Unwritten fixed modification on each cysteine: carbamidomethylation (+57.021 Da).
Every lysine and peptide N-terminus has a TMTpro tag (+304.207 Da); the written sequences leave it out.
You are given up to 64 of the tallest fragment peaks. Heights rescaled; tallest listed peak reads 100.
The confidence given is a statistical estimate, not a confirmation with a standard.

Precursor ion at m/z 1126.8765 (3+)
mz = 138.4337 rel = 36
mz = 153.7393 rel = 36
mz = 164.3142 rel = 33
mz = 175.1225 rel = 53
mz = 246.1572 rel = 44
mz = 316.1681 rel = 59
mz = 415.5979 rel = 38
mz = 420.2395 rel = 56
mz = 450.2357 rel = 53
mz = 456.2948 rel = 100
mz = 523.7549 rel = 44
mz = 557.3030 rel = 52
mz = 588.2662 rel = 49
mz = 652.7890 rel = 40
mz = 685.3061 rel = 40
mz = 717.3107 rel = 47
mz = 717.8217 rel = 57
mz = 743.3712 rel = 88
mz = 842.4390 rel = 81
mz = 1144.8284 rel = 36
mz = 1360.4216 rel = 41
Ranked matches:
* DHGEVGM(+15.99)EEEPFALGAEASNFQQEPIAR [0.90]
Modified residues: oxidation on M7
Calculated mass: 3377.5795 Da
Share of listed intensity explained: 66%
Bonds covered: 11 of 27
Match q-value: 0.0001
Order not shown by the fragments: G3-E4, P11-E24, P25-I26, A27-R28
Explained peaks: 246.1572 (y2), 316.1681 (int PFA), 420.2395 (b1), 450.2357 (b6++), 456.2948 (y4), 523.7549 (b7++), 557.3030 (b2), 588.2662 (b8++), 652.7890 (b9++), 717.3107 (b10++), 743.3712 (b4), 842.4390 (b5)

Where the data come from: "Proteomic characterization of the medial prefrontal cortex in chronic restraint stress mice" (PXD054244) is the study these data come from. Organism: Mus musculus. Chronic restraint stress was used to model depression in mice, and proteins of the medial prefrontal cortex were compared between stressed and control mice by TMT-labelled quantitative proteomics. Differential proteins were analysed for functional enrichment, pointing to synaptic function, autophagy and Wnt2b/beta-catenin signalling. Experimental condition: material: medial prefrontal cortex. The peptides come from proteins digested with trypsin. Instrument = Orbitrap Fusion Lumos.